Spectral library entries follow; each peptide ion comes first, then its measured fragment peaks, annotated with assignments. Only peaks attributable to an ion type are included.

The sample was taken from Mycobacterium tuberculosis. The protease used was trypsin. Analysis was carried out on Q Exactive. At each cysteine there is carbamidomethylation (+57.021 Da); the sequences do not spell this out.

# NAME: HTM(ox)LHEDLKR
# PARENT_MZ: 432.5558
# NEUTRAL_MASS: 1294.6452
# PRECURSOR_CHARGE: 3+
|m/e|intensity|ion|
|:-:|:-:|:-:|
|110.072|999|H immonium|
|175.118|209|y1|
|660.368|178|y5|
|416.297|150|y3|
|531.317|141|y4|
|239.111|65|b2|
//
Chance of being right: 0.99

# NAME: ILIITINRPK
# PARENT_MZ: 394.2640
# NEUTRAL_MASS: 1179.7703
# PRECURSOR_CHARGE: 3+
|m/e|intensity|ion|
|:-:|:-:|:-:|
|199.180|999|a2|
|728.433|505|y6|
|129.102|289|y1-H2O|
|227.177|264|b2|
|244.168|150|y2|
|841.512|147|y7|
|627.387|136|y5|
|514.314|109|y4|
//
Chance of being right: 0.99